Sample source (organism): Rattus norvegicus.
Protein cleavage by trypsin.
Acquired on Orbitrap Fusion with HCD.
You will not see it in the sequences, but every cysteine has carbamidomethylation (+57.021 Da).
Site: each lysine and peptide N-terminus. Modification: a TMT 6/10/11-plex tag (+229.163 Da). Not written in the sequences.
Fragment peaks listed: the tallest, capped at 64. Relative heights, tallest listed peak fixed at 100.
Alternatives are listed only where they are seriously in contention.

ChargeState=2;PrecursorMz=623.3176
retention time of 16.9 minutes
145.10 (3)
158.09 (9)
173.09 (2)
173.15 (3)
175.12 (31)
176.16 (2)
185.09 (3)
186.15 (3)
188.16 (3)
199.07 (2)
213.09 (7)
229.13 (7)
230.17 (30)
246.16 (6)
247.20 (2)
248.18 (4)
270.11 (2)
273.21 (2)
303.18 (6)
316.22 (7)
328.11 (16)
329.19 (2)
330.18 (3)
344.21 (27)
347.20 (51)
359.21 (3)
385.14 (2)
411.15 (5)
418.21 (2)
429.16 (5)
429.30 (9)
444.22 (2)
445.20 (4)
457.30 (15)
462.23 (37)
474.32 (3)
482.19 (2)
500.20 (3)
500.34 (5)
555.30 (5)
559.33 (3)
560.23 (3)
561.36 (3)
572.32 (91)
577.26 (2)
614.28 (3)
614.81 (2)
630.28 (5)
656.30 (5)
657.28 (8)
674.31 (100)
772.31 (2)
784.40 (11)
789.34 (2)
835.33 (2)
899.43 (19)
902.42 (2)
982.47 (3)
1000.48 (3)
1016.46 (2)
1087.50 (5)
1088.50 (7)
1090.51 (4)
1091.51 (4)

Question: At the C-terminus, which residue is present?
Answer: R (arginine).

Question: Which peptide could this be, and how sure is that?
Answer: {"NLDPDDTAR": "99%"}

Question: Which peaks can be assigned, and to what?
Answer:
674.31	y6
572.32	b3
347.20	y3
462.23	y4
175.12	y1
230.17	cleaved tag
344.21	b1
899.43	b6
328.11	internal DPD
457.30	b2
784.40	b5
429.30	a2
158.09	y1-NH3
657.28	y6-NH3
316.22	a1
229.13	y2-NH3
213.09	internal DP
246.16	y2
429.16	internal PDDT
555.30	b3-NH3
656.30	y6-H2O
445.20	y4-NH3
500.20	internal PDDTA
330.18	y3-NH3
560.23	y5-NH3
1000.48	b7
145.10	internal TA-CO
185.09	internal DP-CO
982.47	b7-H2O
329.19	y3-H2O
444.22	y4-H2O
173.09	internal TA
789.34	y7
577.26	y5
614.81	precursor-NH3²⁺
772.31	y7-NH3
902.42	y8

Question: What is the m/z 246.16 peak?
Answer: At m/z 246.16: y2, corresponding to the last 2 residues (AR), charge 1+.

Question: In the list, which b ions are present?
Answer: b1, b2, b3, b5, b6 and b7.

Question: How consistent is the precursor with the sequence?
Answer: Compared with the calculated m/z (623.3173), the error amounts to +0.5 ppm.

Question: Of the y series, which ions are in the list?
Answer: y1, y2, y3, y4, y5, y6, y7 and y8.